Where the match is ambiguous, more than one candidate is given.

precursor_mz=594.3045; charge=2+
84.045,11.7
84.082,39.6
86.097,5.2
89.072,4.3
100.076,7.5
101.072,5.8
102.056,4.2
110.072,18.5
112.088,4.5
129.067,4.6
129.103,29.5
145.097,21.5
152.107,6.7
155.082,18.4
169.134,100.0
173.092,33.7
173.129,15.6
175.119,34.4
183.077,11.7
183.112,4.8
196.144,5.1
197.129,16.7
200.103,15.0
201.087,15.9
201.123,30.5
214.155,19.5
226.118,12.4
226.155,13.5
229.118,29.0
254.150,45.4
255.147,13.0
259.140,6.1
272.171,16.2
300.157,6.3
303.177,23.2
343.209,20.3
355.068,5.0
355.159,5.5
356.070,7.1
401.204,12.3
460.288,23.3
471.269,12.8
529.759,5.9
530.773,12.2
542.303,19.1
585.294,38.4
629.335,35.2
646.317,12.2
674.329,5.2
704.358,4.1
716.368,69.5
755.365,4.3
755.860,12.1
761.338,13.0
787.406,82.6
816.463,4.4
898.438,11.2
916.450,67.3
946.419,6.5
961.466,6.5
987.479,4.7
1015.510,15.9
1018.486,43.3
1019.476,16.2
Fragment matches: y1 +R (175.119); y2 +P (272.171); y3 +A (343.209); y4 +Q (471.269); y5 +A (542.303); y6 +S (629.335); y7 +S (716.368); y8 +A (787.406); y10 +VE (1015.510); b2 +AT (173.092); b4 +VE (401.204); y2-NH3 (255.147); b2-H2O (155.082); b3-H2O (254.150); b10-H2O (898.438); a2 (145.097); prec-H2O++ (585.294); int TV-CO (173.129); int EA-H2O (183.077); int TV-H2O (183.112); int AQ (200.103); int EA (201.087); int TV (201.123); int VE (229.118); int VEA (300.157); E-H2O immonium (84.045); Q immonium (101.072); E immonium (102.056); R-NH3 immonium (112.088)
Ranking:
1. ATVEASSAQAPR (almost certain)
Modified residues: none
Molecular formula: C48H82N16O19
Theoretical neutral mass: 1186.5942 Da
Bonds covered: 9 of 11
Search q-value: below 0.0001
Protein: Lipoprotein (MXAN_1928, Q1DB01)
Protein positions: 362-373
Taxon: Myxococcus xanthus

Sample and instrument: Sample source (organism): Myxococcus xanthus DK 1622. The sample: strain: DK1622 derivative. Cleaved with trypsin. Acquisition instrument: Q Exactive.